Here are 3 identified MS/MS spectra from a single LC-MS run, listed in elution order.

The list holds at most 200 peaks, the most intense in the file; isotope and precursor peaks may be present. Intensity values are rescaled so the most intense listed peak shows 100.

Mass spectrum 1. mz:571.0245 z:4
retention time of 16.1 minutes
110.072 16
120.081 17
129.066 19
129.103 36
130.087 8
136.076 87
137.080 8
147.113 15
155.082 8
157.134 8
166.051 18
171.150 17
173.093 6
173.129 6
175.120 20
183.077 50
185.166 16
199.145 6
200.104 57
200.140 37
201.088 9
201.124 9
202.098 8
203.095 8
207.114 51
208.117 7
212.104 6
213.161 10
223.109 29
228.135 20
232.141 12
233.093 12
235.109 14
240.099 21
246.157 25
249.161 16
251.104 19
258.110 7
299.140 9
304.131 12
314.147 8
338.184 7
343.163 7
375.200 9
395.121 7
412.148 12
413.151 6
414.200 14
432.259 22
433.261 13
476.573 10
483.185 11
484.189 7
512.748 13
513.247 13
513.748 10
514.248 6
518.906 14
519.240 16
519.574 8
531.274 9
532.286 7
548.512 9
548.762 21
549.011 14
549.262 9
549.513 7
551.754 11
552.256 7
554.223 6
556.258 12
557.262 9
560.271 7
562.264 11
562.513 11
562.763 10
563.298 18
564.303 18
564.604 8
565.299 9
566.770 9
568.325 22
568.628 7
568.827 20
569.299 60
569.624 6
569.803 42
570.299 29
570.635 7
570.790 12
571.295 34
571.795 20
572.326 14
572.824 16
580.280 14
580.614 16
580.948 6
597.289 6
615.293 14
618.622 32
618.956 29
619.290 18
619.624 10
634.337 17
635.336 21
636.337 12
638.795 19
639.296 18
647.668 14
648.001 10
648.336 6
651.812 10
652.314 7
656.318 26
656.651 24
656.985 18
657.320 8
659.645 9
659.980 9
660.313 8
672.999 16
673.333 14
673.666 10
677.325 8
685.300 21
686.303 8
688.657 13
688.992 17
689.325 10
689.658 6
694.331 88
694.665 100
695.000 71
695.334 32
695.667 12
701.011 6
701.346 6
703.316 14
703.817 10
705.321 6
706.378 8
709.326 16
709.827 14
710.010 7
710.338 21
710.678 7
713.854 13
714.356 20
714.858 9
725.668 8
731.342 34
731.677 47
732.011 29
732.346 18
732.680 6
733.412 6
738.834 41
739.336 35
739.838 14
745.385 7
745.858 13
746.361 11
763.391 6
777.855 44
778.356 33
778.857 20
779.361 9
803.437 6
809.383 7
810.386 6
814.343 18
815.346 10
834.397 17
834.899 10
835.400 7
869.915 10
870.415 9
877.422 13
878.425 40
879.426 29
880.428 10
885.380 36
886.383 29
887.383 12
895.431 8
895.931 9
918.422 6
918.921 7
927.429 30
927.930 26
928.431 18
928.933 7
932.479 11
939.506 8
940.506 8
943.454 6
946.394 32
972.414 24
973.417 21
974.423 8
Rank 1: AQNLDAIHDTVHEM(+15.99)AKDEAR isolated at M+1 [95%]
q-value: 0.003
Assigned peaks:
* 110.07 = H immonium
* 175.12 = y1
* 183.08 = b2-NH3
* 200.10 = b2
* 246.16 = y2
* 314.15 = b3
* 338.18 = int(TVH)
* 343.16 = int(NLD)
* 375.20 = y3
* 414.20 = int(NLDA)
* 518.91 = y13³⁺
* 519.24 = y13³⁺ iso1
* 519.57 = y13³⁺ iso2
* 551.75 = y9²⁺
* 552.26 = y9²⁺ iso1
* 580.28 = y15³⁺
* 580.61 = y15³⁺ iso1
* 580.95 = y15³⁺ iso2
* 618.62 = y16³⁺
* 618.96 = y16³⁺ iso1
* 619.29 = y16³⁺ iso2
* 619.62 = y16³⁺ iso3
* 651.81 = y11²⁺
* 652.31 = y11²⁺ iso1
* 656.32 = y17³⁺
* 656.65 = y17³⁺ iso1
* 656.99 = y17³⁺ iso2
* 657.32 = y17³⁺ iso3
* 677.33 = y12-CH4SO²⁺
* 694.33 = y18³⁺
* 694.67 = y18³⁺ iso1
* 695.00 = y18³⁺ iso2
* 695.33 = y18³⁺ iso3
* 709.33 = y12²⁺
* 709.83 = y12²⁺ iso1
* 745.86 = y13-CH4SO²⁺
* 746.36 = y13-CH4SO²⁺ iso1
* 777.86 = y13²⁺
* 778.36 = y13²⁺ iso1
* 778.86 = y13²⁺ iso2
* 779.36 = y13²⁺ iso3
* 834.40 = y14²⁺
* 834.90 = y14²⁺ iso1
* 835.40 = y14²⁺ iso2
* 869.92 = y15²⁺
* 870.42 = y15²⁺ iso1
* 895.43 = y16-CH4SO²⁺
* 895.93 = y16-CH4SO²⁺ iso1
* 918.42 = y16-H2O²⁺
* 918.92 = y16-H2O²⁺ iso1
* 927.43 = y16²⁺
* 927.93 = y16²⁺ iso1
* 928.43 = y16²⁺ iso2
* 928.93 = y16²⁺ iso3

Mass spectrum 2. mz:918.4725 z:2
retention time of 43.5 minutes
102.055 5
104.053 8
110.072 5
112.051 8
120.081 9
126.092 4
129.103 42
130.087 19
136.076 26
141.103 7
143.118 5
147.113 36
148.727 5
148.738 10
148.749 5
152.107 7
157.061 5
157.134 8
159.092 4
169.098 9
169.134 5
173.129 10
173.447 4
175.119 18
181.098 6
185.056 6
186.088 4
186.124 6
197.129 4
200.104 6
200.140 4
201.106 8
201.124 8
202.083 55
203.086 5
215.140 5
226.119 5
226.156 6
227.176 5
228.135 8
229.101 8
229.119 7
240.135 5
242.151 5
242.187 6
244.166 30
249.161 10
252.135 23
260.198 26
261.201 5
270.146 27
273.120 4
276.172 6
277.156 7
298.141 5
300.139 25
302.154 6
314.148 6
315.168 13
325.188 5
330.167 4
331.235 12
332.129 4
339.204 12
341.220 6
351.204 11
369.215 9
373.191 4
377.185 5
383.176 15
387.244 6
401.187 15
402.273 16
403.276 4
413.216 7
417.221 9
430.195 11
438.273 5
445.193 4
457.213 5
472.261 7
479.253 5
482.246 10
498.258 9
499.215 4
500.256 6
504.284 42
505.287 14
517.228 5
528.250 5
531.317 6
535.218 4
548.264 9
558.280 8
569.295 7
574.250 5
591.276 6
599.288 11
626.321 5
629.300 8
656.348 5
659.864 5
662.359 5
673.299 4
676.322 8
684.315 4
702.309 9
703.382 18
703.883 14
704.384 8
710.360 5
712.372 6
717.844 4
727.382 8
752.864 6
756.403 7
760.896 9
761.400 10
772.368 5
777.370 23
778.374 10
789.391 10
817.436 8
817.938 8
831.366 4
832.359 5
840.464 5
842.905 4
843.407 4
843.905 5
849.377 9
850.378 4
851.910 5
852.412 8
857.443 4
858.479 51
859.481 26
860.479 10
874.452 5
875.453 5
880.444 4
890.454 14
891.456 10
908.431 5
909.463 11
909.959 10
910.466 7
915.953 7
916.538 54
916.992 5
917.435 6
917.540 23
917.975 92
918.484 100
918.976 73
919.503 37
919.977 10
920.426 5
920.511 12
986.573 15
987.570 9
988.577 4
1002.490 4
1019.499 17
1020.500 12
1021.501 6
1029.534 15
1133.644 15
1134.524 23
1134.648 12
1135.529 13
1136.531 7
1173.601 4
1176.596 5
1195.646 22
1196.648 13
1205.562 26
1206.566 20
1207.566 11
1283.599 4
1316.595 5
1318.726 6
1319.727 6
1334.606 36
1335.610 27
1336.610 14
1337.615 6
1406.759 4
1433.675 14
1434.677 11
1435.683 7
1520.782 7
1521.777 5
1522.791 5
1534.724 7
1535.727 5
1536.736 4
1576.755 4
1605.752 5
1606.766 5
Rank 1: SNIDSGQFKPVMEAAIK isolated at M+1 [99%]
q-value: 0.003
Assigned peaks:
* 102.06 = E immonium
* 104.05 = M immonium
* 120.08 = F immonium
* 129.10 = y1-H2O
* 130.09 = y1-NH3
* 147.11 = y1
* 185.06 = b2-NH3
* 202.08 = b2
* 203.09 = b2 iso1
* 242.19 = y2-H2O
* 260.20 = y2
* 261.20 = y2 iso1
* 273.12 = int(SGQ)
* 298.14 = b3-NH3
* 315.17 = b3
* 331.24 = y3
* 332.13 = int(MEA)
* 402.27 = y4
* 403.28 = y4 iso1
* 430.20 = b4
* 457.21 = int(PVME)
* 499.22 = b5-H2O
* 517.23 = b5
* 528.25 = int(PVMEA)
* 531.32 = y5
* 574.25 = b6
* 599.29 = int(PVMEAA)
* 659.86 = y12²⁺
* 662.36 = y6
* 702.31 = b7
* 703.38 = y13²⁺
* 703.88 = y13²⁺ iso1
* 704.38 = y13²⁺ iso2
* 752.86 = b14²⁺
* 760.90 = y14²⁺
* 761.40 = y14²⁺ iso1
* 817.44 = y15²⁺
* 817.94 = y15²⁺ iso1
* 831.37 = b8-H2O
* 840.46 = y8-H2O
* 849.38 = b8
* 850.38 = b8 iso1
* 858.48 = y8
* 859.48 = y8 iso1
* 860.48 = y8 iso2
* 874.45 = y16²⁺
* 909.46 = prec-NH3²⁺
* 909.96 = prec-NH3²⁺ iso1
* 910.47 = prec-NH3²⁺ iso2
* 917.98 = prec²⁺
* 918.48 = prec²⁺ iso1
* 986.57 = y9
* 987.57 = y9 iso1
* 988.58 = y9 iso2
* 1133.64 = y10
* 1134.65 = y10 iso1
* 1173.60 = b11
* 1318.73 = y12
* 1319.73 = y12 iso1
* 1433.68 = b13
* 1434.68 = b13 iso1
* 1435.68 = b13 iso2
* 1520.78 = y14
* 1521.78 = y14 iso1
* 1522.79 = y14 iso2

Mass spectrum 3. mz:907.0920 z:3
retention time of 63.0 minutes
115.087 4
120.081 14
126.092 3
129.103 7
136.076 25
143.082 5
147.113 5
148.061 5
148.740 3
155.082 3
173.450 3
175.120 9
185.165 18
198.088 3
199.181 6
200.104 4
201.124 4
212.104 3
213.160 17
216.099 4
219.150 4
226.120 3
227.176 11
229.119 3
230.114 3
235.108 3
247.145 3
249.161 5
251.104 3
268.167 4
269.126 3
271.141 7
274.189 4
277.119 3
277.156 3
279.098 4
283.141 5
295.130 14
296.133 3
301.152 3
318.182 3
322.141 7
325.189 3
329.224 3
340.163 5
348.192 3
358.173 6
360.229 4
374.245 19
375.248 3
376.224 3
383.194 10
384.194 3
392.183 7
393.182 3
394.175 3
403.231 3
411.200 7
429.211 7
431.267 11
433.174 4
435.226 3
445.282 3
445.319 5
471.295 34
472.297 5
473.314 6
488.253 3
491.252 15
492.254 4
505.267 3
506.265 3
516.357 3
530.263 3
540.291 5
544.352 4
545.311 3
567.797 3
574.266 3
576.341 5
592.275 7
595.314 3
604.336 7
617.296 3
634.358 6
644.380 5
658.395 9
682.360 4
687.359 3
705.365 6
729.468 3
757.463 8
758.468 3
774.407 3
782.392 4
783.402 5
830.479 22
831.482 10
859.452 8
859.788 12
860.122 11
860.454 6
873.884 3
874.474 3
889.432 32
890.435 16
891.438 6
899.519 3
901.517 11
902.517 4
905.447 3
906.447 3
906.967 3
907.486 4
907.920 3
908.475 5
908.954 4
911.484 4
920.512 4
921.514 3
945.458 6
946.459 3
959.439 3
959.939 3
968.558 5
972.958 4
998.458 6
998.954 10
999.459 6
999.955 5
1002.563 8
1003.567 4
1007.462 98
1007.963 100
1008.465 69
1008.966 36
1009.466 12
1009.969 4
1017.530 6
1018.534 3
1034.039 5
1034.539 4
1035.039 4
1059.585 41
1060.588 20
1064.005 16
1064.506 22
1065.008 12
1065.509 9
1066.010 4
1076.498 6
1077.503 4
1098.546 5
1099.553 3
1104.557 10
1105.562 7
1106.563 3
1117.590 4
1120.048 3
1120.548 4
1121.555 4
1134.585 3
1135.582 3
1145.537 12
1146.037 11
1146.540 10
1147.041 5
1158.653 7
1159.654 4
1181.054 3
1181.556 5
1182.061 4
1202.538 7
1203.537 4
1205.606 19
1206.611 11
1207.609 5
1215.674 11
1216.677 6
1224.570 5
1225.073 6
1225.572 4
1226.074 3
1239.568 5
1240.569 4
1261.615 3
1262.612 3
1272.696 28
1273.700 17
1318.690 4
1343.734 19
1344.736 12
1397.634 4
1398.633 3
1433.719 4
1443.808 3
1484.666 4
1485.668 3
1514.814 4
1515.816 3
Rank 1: AAQSAYLPGIDFSGTYMYNQHEVR isolated at M+1 [99%]
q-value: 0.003
Assigned peaks:
* 115.09 = a2
* 120.08 = F immonium
* 136.08 = Y immonium
* 143.08 = b2
* 175.12 = y1
* 268.17 = int(LPG)
* 271.14 = b3
* 274.19 = y2
* 322.14 = int(SAY)
* 340.16 = b4-H2O
* 348.19 = int(AYL)
* 358.17 = b4
* 383.19 = int(PGID)
* 384.19 = int(PGID) iso1
* 403.23 = y3
* 411.20 = b5-H2O
* 429.21 = b5
* 435.23 = int(SAYL)
* 530.26 = int(PGIDF)
* 540.29 = y4
* 574.27 = b6-H2O
* 592.28 = b6
* 617.30 = int(PGIDFS)
* 705.37 = b7
* 782.39 = y6
* 783.40 = y6 iso1
* 873.88 = y14²⁺
* 945.46 = y7
* 946.46 = y7 iso1
* 998.46 = y17-H2O²⁺
* 998.95 = y17-NH3²⁺
* 999.46 = y17-NH3²⁺ iso1
* 999.96 = y17-NH3²⁺ iso2
* 1007.46 = y17²⁺
* 1007.96 = y17²⁺ iso1
* 1008.47 = y17²⁺ iso2
* 1008.97 = y17²⁺ iso3
* 1064.01 = y18²⁺
* 1064.51 = y18²⁺ iso1
* 1065.01 = y18²⁺ iso2
* 1065.51 = y18²⁺ iso3
* 1076.50 = y8
* 1077.50 = y8 iso1
* 1145.54 = y19²⁺
* 1146.04 = y19²⁺ iso1
* 1146.54 = y19²⁺ iso2
* 1147.04 = y19²⁺ iso3
* 1181.05 = y20²⁺
* 1181.56 = y20²⁺ iso1
* 1182.06 = y20²⁺ iso2
* 1224.57 = y21²⁺
* 1225.07 = y21²⁺ iso1
* 1225.57 = y21²⁺ iso2
* 1226.07 = y21²⁺ iso3
* 1239.57 = y9
* 1240.57 = y9 iso1
* 1397.63 = y11
* 1398.63 = y11 iso1
* 1484.67 = y12
* 1485.67 = y12 iso1

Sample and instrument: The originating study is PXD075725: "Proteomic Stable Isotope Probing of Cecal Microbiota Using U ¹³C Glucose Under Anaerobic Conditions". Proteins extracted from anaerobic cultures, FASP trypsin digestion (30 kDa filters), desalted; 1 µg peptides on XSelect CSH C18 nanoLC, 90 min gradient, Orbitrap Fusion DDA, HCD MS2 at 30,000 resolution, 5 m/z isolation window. Sample details: organism: mouse cecal microbiota; treatment: 100% U-13C glucose labelling; medium: deoxygenated M9 medium with 0.3 g/L sodium thioglycolate; setting: anaerobic incubation. The enzyme used for digestion was trypsin. Recorded with HCD fragmentation (instrument: Orbitrap Fusion Lumos).